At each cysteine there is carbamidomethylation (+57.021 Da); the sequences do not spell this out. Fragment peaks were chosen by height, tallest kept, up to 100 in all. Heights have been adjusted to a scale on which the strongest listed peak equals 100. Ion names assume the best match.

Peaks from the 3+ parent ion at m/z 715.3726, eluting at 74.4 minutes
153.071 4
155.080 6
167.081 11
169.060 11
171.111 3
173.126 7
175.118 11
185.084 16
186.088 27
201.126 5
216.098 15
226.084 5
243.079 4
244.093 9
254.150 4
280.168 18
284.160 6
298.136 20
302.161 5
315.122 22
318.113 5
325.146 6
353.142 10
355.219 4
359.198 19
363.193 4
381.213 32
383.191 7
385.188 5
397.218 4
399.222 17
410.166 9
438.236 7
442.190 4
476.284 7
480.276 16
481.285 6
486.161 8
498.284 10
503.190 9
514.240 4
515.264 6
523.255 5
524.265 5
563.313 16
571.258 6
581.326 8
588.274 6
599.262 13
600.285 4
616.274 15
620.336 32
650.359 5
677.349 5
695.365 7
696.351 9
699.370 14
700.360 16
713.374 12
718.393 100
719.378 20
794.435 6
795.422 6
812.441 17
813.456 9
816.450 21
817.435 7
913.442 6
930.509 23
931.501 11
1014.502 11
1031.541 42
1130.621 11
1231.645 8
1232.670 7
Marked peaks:
175.118  y1+ +R
476.284  y4+ +TLS
563.313  y5+ +S
620.336  y6+ +G
359.198  y7++ +P
816.450  y8+ +V
930.509  y9+ +N
1031.541  y10+ +T
1130.621  y11+ +V
1231.645  y12+ +T
186.088  b2+ +AN
503.190  b5+ +EMG
616.274  b6+ +I
913.442  b9+ +PSL
1014.502  b10+ +T
302.161  y6-NH3++
699.370  y7-H2O+
700.360  y7-NH3+
812.441  y16-H2O++
169.060  b2-NH3+
486.161  b5-NH3+
254.150  internal-VPG
318.113  internal-EMG
399.222  internal-PSLT
Call: ANEMGIPSLTVTNVPGSTLSR
ID confidence: almost certain
Other candidates: none found
Modified residues: none; Chemical formula: C90H154N26O32S; Monoisotopic mass: 2143.0943 Da; Share of listed intensity explained: 40%; Bond coverage: 13 of 20; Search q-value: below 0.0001; Taxon: Streptococcus pneumoniae; Measured neutral mass: 2143.096 Da

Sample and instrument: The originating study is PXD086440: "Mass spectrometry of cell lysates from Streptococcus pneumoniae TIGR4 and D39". Species listed for the study: Streptococcus pneumoniae TIGR4 and Streptococcus pneumoniae D39. Sample conditions: strain: TIGR4; genotype: wild type; material: cell lysate; extract: size-exclusion fractions 4-5, >10 kDa, SDS-PAGE band. The peptides result from digestion with trypsin. Data were collected on Q Exactive HF.